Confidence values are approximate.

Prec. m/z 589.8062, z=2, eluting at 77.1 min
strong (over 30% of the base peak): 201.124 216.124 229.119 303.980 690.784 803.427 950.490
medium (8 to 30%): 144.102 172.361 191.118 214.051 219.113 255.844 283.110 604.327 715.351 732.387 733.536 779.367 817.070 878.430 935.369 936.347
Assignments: y6 (604.327); y7 +Q (732.387); y8 +A (803.427); y9 +F (950.490); b2 +DI (229.119); y7-NH3 (715.351); a2 (201.124); internal-FA-CO (191.118); internal-FA (219.113)
Top candidate: DIFAQLDSAAK
Match confidence: 90%
Modified residues: none
Formula: C52H83N13O18
Calculated mass: 1177.5979 Da
Error: -0.0 ppm
Matched intensity: 48%
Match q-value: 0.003
Taxon: Danio rerio

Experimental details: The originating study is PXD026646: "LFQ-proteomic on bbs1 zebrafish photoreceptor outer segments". The sample is from Danio rerio. Experimental condition: material: photoreceptor outer segments (retina); genotype: wild type sibling; time: adult, 5 months; extract: sucrose gradient enriched outer segments. For digestion, trypsin was used. How were the spectra acquired? On Q Exactive HF, using HCD.